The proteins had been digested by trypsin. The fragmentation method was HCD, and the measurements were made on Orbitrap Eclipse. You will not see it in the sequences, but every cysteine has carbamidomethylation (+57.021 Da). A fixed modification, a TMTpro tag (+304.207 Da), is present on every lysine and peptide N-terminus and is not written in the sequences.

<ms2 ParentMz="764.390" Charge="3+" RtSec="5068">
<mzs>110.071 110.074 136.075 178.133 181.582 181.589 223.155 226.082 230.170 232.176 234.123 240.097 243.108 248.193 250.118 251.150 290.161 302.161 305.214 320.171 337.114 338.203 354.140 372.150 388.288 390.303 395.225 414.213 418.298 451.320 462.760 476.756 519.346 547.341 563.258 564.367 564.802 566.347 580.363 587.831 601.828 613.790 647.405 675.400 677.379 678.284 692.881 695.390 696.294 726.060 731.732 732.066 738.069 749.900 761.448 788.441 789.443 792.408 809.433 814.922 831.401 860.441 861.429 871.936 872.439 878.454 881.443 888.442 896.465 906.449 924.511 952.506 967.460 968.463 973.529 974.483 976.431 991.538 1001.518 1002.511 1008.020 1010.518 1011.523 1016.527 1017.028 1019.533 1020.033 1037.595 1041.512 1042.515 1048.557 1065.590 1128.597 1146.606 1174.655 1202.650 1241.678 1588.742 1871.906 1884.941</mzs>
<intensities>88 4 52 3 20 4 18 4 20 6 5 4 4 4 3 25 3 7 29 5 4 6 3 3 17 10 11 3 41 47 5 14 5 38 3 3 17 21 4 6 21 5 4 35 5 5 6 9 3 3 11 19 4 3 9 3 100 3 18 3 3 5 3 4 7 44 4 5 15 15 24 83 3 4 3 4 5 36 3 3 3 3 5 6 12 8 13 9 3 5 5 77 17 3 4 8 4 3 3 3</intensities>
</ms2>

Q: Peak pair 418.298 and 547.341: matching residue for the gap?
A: Spacing 129.043 -> glutamate (E), residue mass 129.043.

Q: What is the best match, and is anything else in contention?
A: LEQNYLHIS(ph)NEDK [near certain]

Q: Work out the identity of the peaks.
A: 789.443 [b4], 110.071 [Imm-H], 952.506 [b5], 1065.590 [b6], 136.075 [Imm-Y], 451.320 [y1], 878.454 [y5-H3PO4], 418.298 [b1], 547.341 [b2], 991.538 [y6-H3PO4], 675.400 [b3], 305.214 [whole tag], 251.150 [internal-LH], 924.511 [a5], 601.828 [b7++], 566.347 [y2], 732.066 [parent-H3PO4+++ 13C], 223.155 [internal-LH-CO], 809.433 [y4], 564.802 [y7-H3PO4++], 1128.597 [y7-H3PO4], 731.732 [parent-H3PO4+++], 390.303 [a1], 761.448 [a4], 1037.595 [a6], 695.390 [y3], 1202.650 [b7], 872.439 [b12-H3PO4++ 13C], 692.881 [b9-H3PO4++], 519.346 [a2], 677.379 [y3-H2O], 888.442 [y12-H3PO4++], 613.790 [y7++], 1048.557 [b6-NH3], 976.431 [y5], 647.405 [a3], 243.108 [internal-QN], 871.936 [b12-H3PO4++], 1241.678 [y8-H3PO4], 1174.655 [a7], 792.408 [y4-NH3], 372.150 [internal-EQN], 749.900 [b10-H3PO4++], 354.140 [internal-EQN-H2O], 414.213 [internal-YLH]